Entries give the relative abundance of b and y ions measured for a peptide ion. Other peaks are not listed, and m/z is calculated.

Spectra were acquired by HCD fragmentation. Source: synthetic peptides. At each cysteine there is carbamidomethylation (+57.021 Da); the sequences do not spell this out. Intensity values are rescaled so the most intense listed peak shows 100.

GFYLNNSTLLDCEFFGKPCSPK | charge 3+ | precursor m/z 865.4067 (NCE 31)
```text
(147.113 13%) "y1"
(205.097 34%) "b2"
(244.166 31%) "y2"
(331.198 12%) "y3"
(368.160 68%) "b3"
(460.737 4%) "y8(2+)"
(481.245 3%) "b4"
(491.228 4%) "y4"
(534.271 5%) "y9(2+)"
(588.281 100%) "y5"
(598.792 3%) "y10(2+)"
(678.807 11%) "y11(2+)"
(716.376 10%) "y6"
(736.321 13%) "y12(2+)"
(773.397 37%) "y7"
(792.863 22%) "y13(2+)"
(849.405 20%) "y14(2+)"
(899.929 23%) "y15(2+)"
(920.466 25%) "y8"
(943.445 27%) "y16(2+)"
(1000.466 22%) "y17(2+)"
(1010.494 3%) "b9"
(1057.488 34%) "y18(2+)"
(1067.534 19%) "y9"
(1114.030 19%) "y19(2+)"
(1195.561 7%) "y20(2+)"
(1196.577 12%) "y10"
(1356.608 17%) "y11"
(1471.634 29%) "y12"
(1584.719 17%) "y13"
(1697.803 4%) "y14"
```

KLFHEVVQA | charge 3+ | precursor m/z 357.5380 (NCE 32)
```text
(242.186 4%) "b2"
(263.660 18%) "b4(2+)"
(328.182 100%) "b5(2+)"
(377.716 72%) "b6(2+)"
(389.255 3%) "b3"
(427.250 12%) "b7(2+)"
(526.314 59%) "b4"
(655.356 97%) "b5"
(754.425 60%) "b6"
(853.493 6%) "b7"
```

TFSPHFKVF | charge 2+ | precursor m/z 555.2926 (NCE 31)
```text
(166.086 100%) "y1"
(249.123 79%) "b2"
(336.155 19%) "b3"
(339.192 38%) "y5(2+)"
(387.719 41%) "y6(2+)"
(431.235 21%) "y7(2+)"
(570.267 21%) "b5"
(677.377 44%) "y5"
(717.336 18%) "b6"
(774.430 45%) "y6"
(845.430 24%) "b7"
(861.462 33%) "y7"
```

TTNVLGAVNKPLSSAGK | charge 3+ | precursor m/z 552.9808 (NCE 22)
```text
(147.113 1%) "y1"
(203.103 37%) "b2"
(204.134 1%) "y2"
(275.171 1%) "y3"
(317.146 9%) "b3"
(330.190 2%) "y7(2+)"
(362.203 1%) "y4"
(394.237 1%) "y8(2+)"
(416.214 17%) "b4"
(449.235 1%) "y5"
(451.259 2%) "y9(2+)"
(499.785 1%) "b10(2+)"
(500.793 3%) "y10(2+)"
(529.298 6%) "b5"
(536.311 5%) "y11(2+)"
(548.311 1%) "b11(2+)"
(562.320 1%) "y6"
(564.822 53%) "y12(2+)"
(586.320 1%) "b6"
(621.364 74%) "y13(2+)"
(657.357 1%) "b7"
(659.372 8%) "y7"
(670.898 22%) "y14(2+)"
(727.920 100%) "y15(2+)"
(756.425 1%) "b8"
(778.444 7%) "y16(2+)"
(787.467 1%) "y8"
(870.468 1%) "b9"
(901.510 1%) "y9"
(998.563 1%) "b10"
(1000.579 1%) "y10"
(1071.616 1%) "y11"
(1128.637 1%) "y12"
(1241.721 1%) "y13"
```

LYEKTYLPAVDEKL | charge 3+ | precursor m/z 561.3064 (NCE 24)
```text
(132.102 2%) "y1"
(260.197 2%) "y2"
(277.155 9%) "b2"
(302.171 3%) "y5(2+)"
(386.216 100%) "y7(2+)"
(389.239 7%) "y3"
(399.705 3%) "b6(2+)"
(406.197 2%) "b3"
(442.758 10%) "y8(2+)"
(456.247 8%) "b7(2+)"
(504.266 10%) "y4"
(504.774 5%) "b8(2+)"
(534.292 1%) "b4"
(540.292 3%) "b9(2+)"
(589.826 1%) "b10(2+)"
(603.335 15%) "y5"
(635.340 5%) "b5"
(638.861 2%) "y11(2+)"
(674.372 13%) "y6"
(703.382 12%) "y12(2+)"
(771.425 53%) "y7"
(784.914 9%) "y13(2+)"
(798.403 20%) "b6"
(884.509 2%) "y8"
(911.487 36%) "b7"
(1047.572 1%) "y9"
(1079.577 3%) "b9"
(1148.620 1%) "y10"
```

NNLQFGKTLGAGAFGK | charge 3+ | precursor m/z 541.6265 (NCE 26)
```text
(147.113 1%) "y1"
(204.134 5%) "y2"
(229.093 47%) "b2"
(275.653 1%) "y6(2+)"
(304.164 3%) "y7(2+)"
(342.177 26%) "b3"
(351.203 8%) "y3"
(360.706 1%) "y8(2+)"
(401.714 2%) "b7(2+)"
(422.240 5%) "y4"
(452.238 5%) "b8(2+)"
(470.236 6%) "b4"
(475.277 4%) "y10(2+)"
(479.261 23%) "y5"
(503.788 24%) "y11(2+)"
(508.780 1%) "b9(2+)"
(550.298 13%) "y6"
(577.322 65%) "y12(2+)"
(607.320 100%) "y7"
(617.304 4%) "b5"
(641.351 62%) "y13(2+)"
(674.326 1%) "b6"
(697.893 83%) "y14(2+)"
(710.373 1%) "b14(2+)"
(720.404 16%) "y8"
(754.915 19%) "y15(2+)"
(802.421 1%) "b7"
(821.452 15%) "y9"
(903.468 12%) "b8"
(1006.568 4%) "y11"
(1153.636 3%) "y12"
```

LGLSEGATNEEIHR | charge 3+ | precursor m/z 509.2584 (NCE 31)
```text
(156.593 1%) "y2(2+)"
(171.113 40%) "b2"
(175.119 26%) "y1"
(284.197 11%) "b3"
(312.178 31%) "y2"
(342.177 2%) "y5(2+)"
(371.229 4%) "b4"
(399.199 7%) "y6(2+)"
(425.262 22%) "y3"
(449.723 19%) "y7(2+)"
(485.241 12%) "y8(2+)"
(500.271 4%) "b5"
(513.752 58%) "y9(2+)"
(554.305 28%) "y4"
(578.273 33%) "y10(2+)"
(621.789 100%) "y11(2+)"
(628.330 3%) "b7"
(678.331 25%) "y12(2+)"
(683.347 21%) "y5"
(706.842 60%) "y13(2+)"
(797.390 32%) "y6"
(843.421 2%) "b9"
(898.438 38%) "y7"
(969.475 10%) "y8"
(1026.496 32%) "y9"
(1155.539 5%) "y10"
(1242.571 6%) "y11"
```

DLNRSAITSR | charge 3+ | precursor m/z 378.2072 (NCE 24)
```text
(175.119 5%) "y1"
(182.103 2%) "y3(2+)"
(229.118 5%) "b2"
(238.645 3%) "y4(2+)"
(250.135 1%) "b4(2+)"
(262.151 7%) "y2"
(293.651 1%) "b5(2+)"
(329.169 2%) "b6(2+)"
(343.161 1%) "b3"
(363.199 49%) "y3"
(385.711 1%) "b7(2+)"
(395.730 4%) "y7(2+)"
(436.235 1%) "b8(2+)"
(452.752 100%) "y8(2+)"
(476.283 20%) "y4"
(499.262 2%) "b4"
(509.294 4%) "y9(2+)"
(547.320 3%) "y5"
(586.294 3%) "b5"
(634.352 2%) "y6"
(657.331 22%) "b6"
(770.416 1%) "b7"
```

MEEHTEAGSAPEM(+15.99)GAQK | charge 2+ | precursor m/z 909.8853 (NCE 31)
```text
(147.113 19%) "y1"
(261.090 18%) "b2"
(275.171 31%) "y2"
(346.208 26%) "y3"
(390.133 18%) "b3"
(403.230 49%) "y4"
(527.192 80%) "b4"
(550.265 28%) "y5"
(628.240 73%) "b5"
(715.322 27%) "y14(2+)"
(757.282 53%) "b6"
(776.361 100%) "y7"
(828.319 60%) "b7"
(847.398 31%) "y8"
(885.341 21%) "b8"
(972.373 23%) "b9"
(991.451 53%) "y10"
(1043.410 44%) "b10"
(1062.488 44%) "y11"
(1191.531 38%) "y12"
(1292.579 39%) "y13"
```